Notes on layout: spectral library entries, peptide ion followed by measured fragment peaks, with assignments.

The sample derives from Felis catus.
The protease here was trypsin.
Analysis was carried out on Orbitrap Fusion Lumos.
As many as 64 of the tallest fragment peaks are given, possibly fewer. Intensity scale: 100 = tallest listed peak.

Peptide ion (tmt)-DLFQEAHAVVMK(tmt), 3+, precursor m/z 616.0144
[102.05, 6] [immonium E] [110.07, 83] [immonium H] [120.08, 6] [immonium F] [152.08, 7] [175.12, 11] [178.24, 15] [179.09, 8] [180.08, 10]
[195.09, 7] [197.10, 16] [200.14, 33] [213.09, 10] [225.10, 72] [228.13, 17] [230.17, 35] [intact tag] [288.20, 18]
[360.15, 8] [361.22, 5] [367.20, 7] [376.27, 57] [y1] [400.27, 5] [431.73, 6] [433.30, 17] [439.71, 7]
[442.32, 8] [447.31, 30] [458.28, 8] [b2] [507.31, 26] [y2] [513.36, 13] [518.35, 30] [521.78, 11] [535.78, 28] [b7++]
[571.29, 19] [b8++] [576.39, 9] [605.35, 14] [b3] [606.38, 25] [y3] [606.81, 38] [618.31, 6] [619.37, 20] [620.83, 5] [b9++]
[647.39, 7] [672.42, 11] [705.45, 26] [y4] [727.45, 34] [733.41, 13] [b4] [746.50, 6] [776.49, 22] [y5] [785.49, 8]
[789.48, 7] [794.46, 31] [814.40, 24] [840.53, 5] [862.45, 28] [b5] [878.40, 14] [902.53, 11] [904.50, 17]
[909.48, 8] [933.48, 49] [b6] [943.47, 18] [1006.54, 100] [1073.63, 11] [1075.65, 10] [1093.57, 13] [1103.56, 13]
Confidence in the match: very high

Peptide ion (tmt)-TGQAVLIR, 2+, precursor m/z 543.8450
[101.07, 4] [immonium Q] [102.05, 4] [110.07, 42] [112.09, 4] [immonium R-NH3] [120.08, 3] [136.08, 5] [156.11, 4] [158.09, 6] [y1-NH3]
[175.12, 69] [y1] [175.16, 5] [176.16, 5] [178.24, 4] [188.16, 6] [199.11, 5] [199.18, 4] [int. LI-CO] [227.10, 4]
[227.17, 4] [int. LI] [230.17, 62] [intact tag] [248.18, 11] [271.18, 16] [y2-NH3] [288.20, 4] [y2] [294.17, 10] [303.22, 7] [a1] [329.71, 4]
[330.27, 4] [331.22, 10] [b1] [343.70, 8] [359.21, 10] [376.28, 32] [384.26, 8] [y3-NH3] [388.24, 5] [b2] [401.29, 6] [y3]
[415.76, 3] [472.30, 19] [489.36, 12] [492.34, 5] [511.81, 7] [516.30, 16] [b3] [521.83, 16] [522.64, 7]
[534.84, 22] [parent-H2O++] [559.34, 10] [a4] [571.37, 14] [587.33, 53] [b4] [587.38, 4] [600.35, 4] [604.30, 4] [605.30, 5]
[658.41, 13] [a5] [671.43, 4] [686.40, 74] [b5] [699.43, 14] [705.90, 5] [756.47, 28] [y7] [771.49, 5] [a6] [799.49, 70] [b6]
[857.52, 25] [884.58, 4] [a7] [911.54, 4] [912.57, 20] [b7] [914.55, 3] [928.55, 38] [929.56, 100] [931.56, 55]
Confidence in the match: very high

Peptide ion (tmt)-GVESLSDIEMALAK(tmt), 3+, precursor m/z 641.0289
[104.05, 7] [immonium M] [120.08, 1] [136.07, 2] [157.13, 1] [int. AL-CO] [173.13, 1] [int. SL-CO] [175.09, 2] [int. MA-CO] [185.13, 1] [int. AL] [201.12, 4] [int. SL]
[203.06, 2] [int. SD] [203.08, 2] [int. MA] [229.12, 2] [int. VE] [230.17, 9] [intact tag] [233.09, 1] [int. EM-CO] [243.13, 5] [int. IE] [261.09, 2] [int. EM] [270.14, 1]
[287.19, 1] [b1] [301.67, 1] [316.15, 2] [int. VES] [344.21, 2] [349.21, 5] [358.16, 2] [int. DIE] [358.21, 9] [358.26, 1] [a2]
[375.27, 1] [376.27, 39] [y1] [386.26, 4] [b2] [392.72, 6] [401.73, 3] [445.19, 2] [int. SDIE] [446.31, 2] [447.31, 70] [y2]
[450.24, 7] [459.24, 3] [501.79, 2] [515.30, 9] [b3] [515.78, 9] [528.33, 2] [542.38, 1] [y3-H2O] [560.39, 40] [y3]
[566.31, 1] [570.38, 1] [571.30, 2] [580.30, 7] [584.32, 8] [b4-H2O] [602.33, 21] [b4] [631.43, 25] [y4] [687.42, 3] [a5]
[697.40, 2] [b5-H2O] [715.42, 14] [b5] [762.47, 13] [y5] [784.44, 2] [b6-H2O] [802.45, 10] [b6] [873.50, 1] [y6-H2O] [891.51, 7] [y6] [899.46, 4] [b7-H2O]
[916.47, 2] [917.47, 100] [b7] [1002.56, 1] [a8] [1030.56, 13] [b8] [1131.61, 2] [a9] [1159.60, 33] [b9] [1290.64, 2] [b10] [1361.67, 2] [b11]
Confidence in the match: very high

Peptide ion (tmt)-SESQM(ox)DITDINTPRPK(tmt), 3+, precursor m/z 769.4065
[101.59, 1] [103.60, 1] [114.55, 2] [121.32, 2] [132.87, 2] [139.10, 2] [223.80, 2] [230.17, 8] [intact tag]
[242.63, 2] [253.67, 2] [255.49, 2] [278.36, 2] [315.22, 2] [y3++] [376.28, 3] [y1] [473.33, 6] [y2] [527.83, 16] [y7++]
[566.84, 3] [585.34, 3] [y8++] [661.33, 4] [b4] [692.41, 6] [y10++] [709.45, 5] [y4-NH3] [718.08, 2] [719.72, 4] [733.40, 8]
[737.42, 6] [742.07, 6] [748.07, 100] [parent-CH4SO+++] [781.98, 2] [791.44, 4] [830.27, 2] [859.40, 6] [b6-CH4SO] [923.39, 3] [b6]
[1034.53, 3] [1042.54, 4] [1043.54, 7] [1075.54, 3] [1135.63, 3] [1188.55, 9] [b9-CH4SO] [1270.73, 4] [y9]
Confidence in the match: very high

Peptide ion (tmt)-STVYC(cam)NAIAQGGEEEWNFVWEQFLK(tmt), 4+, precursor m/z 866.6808
[101.07, 7] [immonium Q] [120.08, 25] [immonium F] [133.04, 10] [immonium C(cam)] [136.07, 24] [immonium Y] [159.09, 38] [immonium W] [185.13, 5] [int. AI] [186.09, 7] [int. NA] [187.07, 7] [int. GE]
[230.17, 20] [intact tag] [240.10, 6] [241.08, 6] [int. EE-H2O] [244.09, 6] [int. GGE] [259.09, 9] [int. EE] [275.08, 16] [int. C(cam)N] [301.13, 7] [int. WN] [316.13, 11] [int. EW]
[340.69, 15] [375.20, 12] [376.27, 100] [y1] [418.25, 13] [b2] [420.71, 13] [432.23, 14] [438.14, 8] [int. YC(cam)N] [448.20, 7] [int. WNF]
[477.73, 14] [484.16, 8] [489.32, 6] [a3] [489.36, 87] [y2] [513.25, 83] [517.32, 69] [b3] [547.28, 8] [636.43, 65] [y3]
[680.38, 68] [b4] [686.39, 5] [701.27, 5] [746.47, 8] [y4-H2O] [747.46, 13] [y4-NH3] [749.40, 19] [764.48, 40] [y4] [787.44, 8]
[832.45, 7] [838.85, 6] [840.41, 36] [b5] [875.51, 9] [y5-H2O] [893.53, 40] [y5] [926.46, 5] [954.45, 47] [b6] [997.49, 19] [a7]
[1025.49, 93] [b7] [1060.41, 6] [1062.58, 7] [y6-NH3] [1079.61, 60] [y6] [1098.58, 8] [1113.62, 12] [1138.57, 39] [b8] [1178.68, 15] [y7]
[1179.67, 16] [y7 13C] [1209.61, 23] [b9] [1317.71, 6] [1325.73, 6] [y8] [1326.74, 8] [y8 13C] [1337.66, 9] [b10] [1439.78, 7] [y9] [1440.78, 7] [y9 13C]
Confidence in the match: very high

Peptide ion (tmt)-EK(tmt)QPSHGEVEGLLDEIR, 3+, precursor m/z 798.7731
[110.07, 39] [immonium H] [157.13, 14] [175.12, 35] [y1] [178.24, 44] [183.32, 12] [226.12, 20] [int. QP] [230.17, 100] [intact tag] [236.46, 13]
[240.26, 13] [288.20, 65] [y2] [301.21, 27] [302.13, 14] [311.19, 30] [325.19, 16] [375.71, 13] [376.28, 31]
[389.70, 20] [404.69, 13] [408.77, 23] [415.25, 19] [417.24, 42] [y3] [422.22, 16] [438.23, 14] [448.27, 39]
[500.81, 32] [514.81, 30] [b5++] [546.29, 22] [569.34, 38] [583.34, 57] [b6++] [662.37, 19] [676.37, 90] [b8++] [725.90, 21] [b9++]
[766.96, 21] [767.43, 18] [778.40, 18] [790.44, 27] [790.93, 23] [793.10, 18] [parent-NH3+++] [810.95, 19] [815.46, 50] [y7]
[818.93, 36] [b11++] [844.53, 33] [b3] [853.50, 22] [861.46, 25] [932.02, 20] [b13++] [944.50, 21] [y8] [989.53, 43] [b14++] [1018.56, 19] [y16++]
[1026.51, 21] [1031.55, 26] [1043.57, 41] [y9] [1054.05, 30] [b15++] [1082.36, 15] [1110.59, 16] [b16++] [1119.09, 29] [1119.59, 86]
[1130.63, 15] [1149.64, 35] [1184.79, 16] [1229.63, 41] [y11] [1439.79, 28] [1440.77, 17] [1441.80, 16] [1550.78, 26] [y14]
Confidence in the match: very high